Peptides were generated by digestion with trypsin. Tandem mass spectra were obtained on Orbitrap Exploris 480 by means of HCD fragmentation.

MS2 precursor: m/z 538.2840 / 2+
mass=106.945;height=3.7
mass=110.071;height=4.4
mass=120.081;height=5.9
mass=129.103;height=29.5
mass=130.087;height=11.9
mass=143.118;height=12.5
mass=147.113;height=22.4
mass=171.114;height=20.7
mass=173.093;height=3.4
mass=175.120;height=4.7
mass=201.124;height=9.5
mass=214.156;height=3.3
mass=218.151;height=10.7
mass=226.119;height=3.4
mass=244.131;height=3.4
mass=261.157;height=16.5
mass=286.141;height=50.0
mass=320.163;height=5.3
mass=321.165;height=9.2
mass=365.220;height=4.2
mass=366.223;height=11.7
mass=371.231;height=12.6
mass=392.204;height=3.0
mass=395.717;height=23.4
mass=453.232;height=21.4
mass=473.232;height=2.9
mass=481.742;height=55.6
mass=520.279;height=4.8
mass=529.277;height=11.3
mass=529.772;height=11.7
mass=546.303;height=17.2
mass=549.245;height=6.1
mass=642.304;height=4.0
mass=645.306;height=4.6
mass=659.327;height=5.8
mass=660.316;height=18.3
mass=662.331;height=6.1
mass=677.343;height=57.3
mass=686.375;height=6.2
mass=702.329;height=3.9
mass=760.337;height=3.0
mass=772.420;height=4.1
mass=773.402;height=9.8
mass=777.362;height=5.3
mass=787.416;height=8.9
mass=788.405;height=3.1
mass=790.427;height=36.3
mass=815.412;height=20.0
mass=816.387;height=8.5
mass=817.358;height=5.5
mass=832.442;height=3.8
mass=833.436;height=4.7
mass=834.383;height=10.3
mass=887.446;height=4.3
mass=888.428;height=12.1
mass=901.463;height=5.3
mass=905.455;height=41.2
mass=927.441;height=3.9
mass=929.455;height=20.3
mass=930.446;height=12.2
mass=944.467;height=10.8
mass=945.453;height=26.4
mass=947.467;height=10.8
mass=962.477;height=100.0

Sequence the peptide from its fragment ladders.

With a charge of 2+, the precursor at m/z 538.2840 amounts to 1074.553 Da as a neutral molecule.

Reading from the C-terminal end, the y series starts at water plus a proton (19.018):
y1 147.113: +128.095 = K
y2 261.157: +114.044 = N
y4 546.303: +285.146 = perhaps E + R, or V + W (order unknown)
y5 677.343: +131.040 = M
y6 790.427: +113.084 = L/I
y7 905.455: +115.028 = D
y8 962.477: +57.022 = G
Beyond the last y ion, up to the whole peptide (MH+): 113.08 = L/I

b ions read from the N-terminal end; the starting point is a proton (1.007):
b2 171.114: +170.107 = perhaps A + V, or G + L/I (order unknown)
b3 286.141: +115.027 = D
b 686.375: +400.234 = unidentified residues
b 815.412: +129.037 = E
b 929.455: +114.043 = N
Gap between the last b ion and the whole peptide (MH+, less water): 128.10 = K

b 686.375 plus y 546.303 differs from the neutral mass plus two protons by 156.11 = R

The matching sequence is LGDIMRENK, which has a calculated mass of 1074.549 Da. The masses do not tell L from I, so that choice is not read from the ladders.

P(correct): 99%
Peak identities:
- 962.48: y8
- 677.34: y5
- 481.74: y8++
- 286.14: b3
- 905.46: y7
- 790.43: y6
- 129.10: y1-H2O
- 945.45: y8-NH3
- 395.72: y6++
- 147.11: y1
- 453.23: y7++
- 171.11: b2
- 929.46: b8
- 815.41: b7
- 660.32: y5-NH3
- 546.30: y4
- 261.16: y2
- 143.12: a2
- 888.43: y7-NH3
- 130.09: y1-NH3
- 529.77: precursor-NH3++
- 529.28: precursor-H2O++
- 944.47: y8-H2O
- 773.40: y6-NH3
- 787.42: a7
- 686.38: b6
- 659.33: y5-H2O
- 901.46: a8
- 887.45: y7-H2O
- 772.42: y6-H2O
- 244.13: y2-NH3
- 473.23: y8-NH3++